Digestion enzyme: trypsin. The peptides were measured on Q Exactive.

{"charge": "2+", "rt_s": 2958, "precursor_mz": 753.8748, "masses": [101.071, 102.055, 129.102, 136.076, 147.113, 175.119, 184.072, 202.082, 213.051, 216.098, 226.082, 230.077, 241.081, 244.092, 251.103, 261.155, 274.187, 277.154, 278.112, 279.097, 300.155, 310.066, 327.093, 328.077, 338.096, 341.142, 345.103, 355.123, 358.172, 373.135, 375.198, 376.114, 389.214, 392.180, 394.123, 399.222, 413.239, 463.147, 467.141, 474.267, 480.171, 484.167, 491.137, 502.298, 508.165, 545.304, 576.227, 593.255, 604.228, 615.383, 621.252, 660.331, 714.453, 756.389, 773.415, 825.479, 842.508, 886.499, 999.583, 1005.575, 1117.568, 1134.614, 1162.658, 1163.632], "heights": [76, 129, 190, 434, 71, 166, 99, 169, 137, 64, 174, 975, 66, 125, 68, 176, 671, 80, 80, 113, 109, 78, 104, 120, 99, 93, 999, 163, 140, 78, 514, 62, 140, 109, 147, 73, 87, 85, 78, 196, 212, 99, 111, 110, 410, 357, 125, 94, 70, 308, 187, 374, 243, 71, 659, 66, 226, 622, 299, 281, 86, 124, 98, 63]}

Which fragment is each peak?
147.11: y1+ | 261.16: y2+ | 375.20: y3+ | 474.27: y4+ | 545.30: y5+ | 660.33: y6+ | 773.42: y7+ | 886.50: y8+ | 999.58: y9+ | 230.08: b2+ | 345.10: b3+ | 508.17: b4+ | 621.25: b5+ | 129.10: y1-H2O+ | 358.17: y3-NH3+ | 756.39: y7-NH3+ | 213.05: b2-NH3+ | 327.09: b3-H2O+ | 328.08: b3-NH3+ | 491.14: b4-NH3+ | 604.23: b5-NH3+ | 202.08: a2+ | 480.17: a4+ | 593.26: a5+ | 251.10: int(DY-CO) | 277.15: int(YL) | 279.10: int(DY) | 300.16: int(LDA) | 392.18: int(DYL) | 394.12: int(DDY) | 399.22: int(LDAV) | 413.24: int(ILDA) | 136.08: imm. Y

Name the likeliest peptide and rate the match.
1. NDDYLILDAVNNK (confident)

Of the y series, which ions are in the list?
y1, y2, y3, y4, y5, y6, y7, y8 and y9.

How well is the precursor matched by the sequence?
The expected m/z is 753.8754, making the error -0.8 ppm.

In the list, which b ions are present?
b2, b3, b4 and b5.

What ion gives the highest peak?
At m/z 345.103 the ion is b3+, which denotes the first 3 residues (NDD), charge 1+.